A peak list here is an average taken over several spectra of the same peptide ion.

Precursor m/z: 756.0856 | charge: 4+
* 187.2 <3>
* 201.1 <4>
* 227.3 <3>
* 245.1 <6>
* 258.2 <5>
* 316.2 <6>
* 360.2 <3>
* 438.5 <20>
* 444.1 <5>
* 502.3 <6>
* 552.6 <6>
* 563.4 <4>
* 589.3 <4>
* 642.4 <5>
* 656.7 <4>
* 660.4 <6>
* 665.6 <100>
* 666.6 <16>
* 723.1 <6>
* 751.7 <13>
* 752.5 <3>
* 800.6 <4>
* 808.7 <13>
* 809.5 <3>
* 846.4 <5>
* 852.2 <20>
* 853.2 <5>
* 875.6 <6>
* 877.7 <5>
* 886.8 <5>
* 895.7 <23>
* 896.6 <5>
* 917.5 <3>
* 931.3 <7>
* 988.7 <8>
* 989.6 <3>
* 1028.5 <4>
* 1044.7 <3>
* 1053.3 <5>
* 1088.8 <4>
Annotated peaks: 563.4 is y5+, 875.6 is y8+ +GVR, 438.5 is y8++, 552.6 is y10++ +LD, 665.6 is y12++ +PE, 723.1 is y13++ +D, 808.7 is y15++ +NG, 852.2 is y16++ +S, 931.3 is y18++ +AS, 988.7 is y19++ +D, 1053.3 is y20++ +E, 1088.8 is y21++ +A, 258.2 is b3+ +AAD, 502.3 is b5+ +ED, 589.3 is b6+ +S, 660.4 is b7+ +A, 846.4 is b8+ +W, 917.5 is b9+ +A, 642.4 is b7-H2O+, 1028.5 is b10-H2O+, 895.7 is y17++ or b18++
Potential peptides:
- AADEDSAWAEDASSNGDPELDGVRPHGPR: confident, 99%
Mods: none; Elemental formula: C124H185N39O50; Matched intensity: 72%

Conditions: The analysed material came from Zea mays. Fragmentation was carried out by HCD. Fragment masses are of low resolution, good to about 0.5 m/z.